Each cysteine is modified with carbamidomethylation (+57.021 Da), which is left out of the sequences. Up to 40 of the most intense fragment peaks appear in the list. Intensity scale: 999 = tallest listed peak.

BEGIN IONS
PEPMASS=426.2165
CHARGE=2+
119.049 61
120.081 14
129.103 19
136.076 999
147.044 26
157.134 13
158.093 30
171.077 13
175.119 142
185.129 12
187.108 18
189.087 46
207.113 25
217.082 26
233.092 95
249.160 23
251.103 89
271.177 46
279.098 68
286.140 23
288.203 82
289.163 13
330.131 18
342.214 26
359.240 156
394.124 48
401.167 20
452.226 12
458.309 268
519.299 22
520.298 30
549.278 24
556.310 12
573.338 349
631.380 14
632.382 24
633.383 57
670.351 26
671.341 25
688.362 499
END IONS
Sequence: YN[Deamidated]DVALR - confident, 99%
Mods: deamidation on N2
Chemical formula: C37H58N10O13
Calculated monoisotopic mass: 850.4185 Da
Bond coverage: 6 of 6
Stretches of unproven order: none
Labelled peaks:
136.076: immonium Y
157.134: internal-AL-CO
158.093: y1-NH3
175.119: y1
185.129: internal-AL
251.103: a2
271.177: y2-NH3
279.098: b2
286.140: internal-DVA
288.203: y2
330.131: internal-N[Deamidated]DV
342.214: y3-NH3
359.240: y3
394.124: b3
401.167: internal-N[Deamidated]DVA
458.309: y4
556.310: y5-NH3
573.338: y5
670.351: y6-H2O
671.341: y6-NH3
688.362: y6

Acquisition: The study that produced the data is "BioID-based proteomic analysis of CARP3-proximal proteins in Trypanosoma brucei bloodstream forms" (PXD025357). Source species: Trypanosoma brucei. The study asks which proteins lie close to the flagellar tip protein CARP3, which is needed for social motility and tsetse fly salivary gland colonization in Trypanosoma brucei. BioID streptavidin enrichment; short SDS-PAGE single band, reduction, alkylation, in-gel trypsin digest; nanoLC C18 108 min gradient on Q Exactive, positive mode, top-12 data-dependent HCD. The sample: material: cells; time: bloodstream form. Proteolysis was carried out with trypsin. The spectra were recorded on Q Exactive. Fragment m/z values are singly charged equivalents where a charge could be assigned, and as recorded otherwise.